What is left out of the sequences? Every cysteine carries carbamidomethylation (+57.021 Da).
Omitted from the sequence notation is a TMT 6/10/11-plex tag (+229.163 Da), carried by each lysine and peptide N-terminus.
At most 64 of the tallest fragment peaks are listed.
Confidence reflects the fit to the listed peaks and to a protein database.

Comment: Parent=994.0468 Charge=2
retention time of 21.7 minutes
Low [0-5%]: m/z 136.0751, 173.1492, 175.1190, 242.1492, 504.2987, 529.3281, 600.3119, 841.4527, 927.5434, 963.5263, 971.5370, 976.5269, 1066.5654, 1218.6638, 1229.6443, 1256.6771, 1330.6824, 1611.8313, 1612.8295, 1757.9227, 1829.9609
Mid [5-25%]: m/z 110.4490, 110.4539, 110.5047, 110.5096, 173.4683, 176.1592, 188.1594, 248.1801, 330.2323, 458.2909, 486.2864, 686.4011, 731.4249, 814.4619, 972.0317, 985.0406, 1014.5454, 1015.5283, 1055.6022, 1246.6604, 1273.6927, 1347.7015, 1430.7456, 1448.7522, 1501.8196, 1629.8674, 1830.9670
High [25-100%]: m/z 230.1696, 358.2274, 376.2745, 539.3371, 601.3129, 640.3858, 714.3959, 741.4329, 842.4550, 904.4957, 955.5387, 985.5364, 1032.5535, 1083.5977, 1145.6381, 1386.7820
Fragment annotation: 136.0751 immonium Y | 230.1696 cleaved tag | 242.1492 LQ internal | 330.2323 a1 | 358.2274 b1 | 376.2745 y1 | 458.2909 a2 | 486.2864 b2 | 539.3371 y2 | 601.3129 b3 | 640.3858 y3 | 686.4011 a4 | 714.3959 b4 | 741.4329 y4 | 814.4619 a5 | 842.4550 b5 | 904.4957 y5 | 927.5434 a6 | 955.5387 b6 | 985.0406 parent-H2O^2 | 985.5364 parent-NH3^2 | 1014.5454 y6-H2O | 1015.5283 y6-NH3 | 1032.5535 y6 | 1055.6022 a7 | 1066.5654 b7-NH3 | 1083.5977 b7 | 1145.6381 y7 | 1218.6638 a8 | 1229.6443 b8-NH3 | 1246.6604 b8 | 1256.6771 y8-NH3 | 1273.6927 y8 | 1330.6824 b9-NH3 | 1347.7015 b9 | 1386.7820 y9 | 1430.7456 b10-H2O | 1448.7522 b10 | 1501.8196 y10 | 1611.8313 b11 | 1612.8295 y11-NH3 | 1629.8674 y11
Candidates, best first: {"QQDLQLQYTTYK": 0.99}
PTMs: only the fixed ones
Precursor mass error: -1.9 ppm
Matched intensity: 86%
Cleavages seen: 11 of 11
Source protein: Prefoldin subunit 2 (CTHT_0053930, G0SBK7)
Location: 11-22

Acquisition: The sample analysed here came from Thermochaetoides thermophila. Experimental condition: strain: CGMCC 3.17990; material: mycelium; medium: CCM medium; time: 3 days growth; temperature: 30, 50 and 55 °C mixed in one TMT set; fraction: 7. Cleavage enzyme: trypsin. Setup: Q Exactive Plus, HCD.